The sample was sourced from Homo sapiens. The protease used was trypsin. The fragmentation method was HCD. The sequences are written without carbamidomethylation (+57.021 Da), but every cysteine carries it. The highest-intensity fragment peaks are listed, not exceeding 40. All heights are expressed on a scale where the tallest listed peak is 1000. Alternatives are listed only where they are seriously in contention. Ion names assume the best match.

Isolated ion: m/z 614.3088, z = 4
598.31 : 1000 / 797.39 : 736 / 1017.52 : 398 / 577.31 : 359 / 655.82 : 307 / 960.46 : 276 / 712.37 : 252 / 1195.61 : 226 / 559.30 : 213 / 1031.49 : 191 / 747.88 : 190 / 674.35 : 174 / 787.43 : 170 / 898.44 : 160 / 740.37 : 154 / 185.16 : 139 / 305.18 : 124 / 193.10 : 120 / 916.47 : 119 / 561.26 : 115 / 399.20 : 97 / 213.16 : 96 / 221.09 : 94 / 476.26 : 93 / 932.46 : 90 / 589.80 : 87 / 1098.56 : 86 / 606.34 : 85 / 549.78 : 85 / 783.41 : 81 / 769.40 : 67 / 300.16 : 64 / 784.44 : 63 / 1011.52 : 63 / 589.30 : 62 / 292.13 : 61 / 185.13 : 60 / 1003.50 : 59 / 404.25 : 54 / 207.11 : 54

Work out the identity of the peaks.
305.18: y3
404.25: y4
783.41: y7
898.44: y8
1011.52: y9
1098.56: y10
549.78: y10++
1195.61: y11
598.31: y11++
655.82: y12++
712.37: y13++
747.88: y14++
476.26: b4
577.31: b5
740.37: b6
797.39: b7
399.20: b7++
960.46: b8
1031.49: b9
589.30: y11-H2O++
589.80: y11-NH3++
559.30: b5-H2O
769.40: a7
932.46: a8
1003.50: a9
185.13: internal-AL
193.10: internal-YG-CO
221.09: internal-YG
292.13: internal-GYA
300.16: internal-ALD

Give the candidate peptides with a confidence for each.
RTFATYGYALDPSLDNHQVSAK, near certain, 99%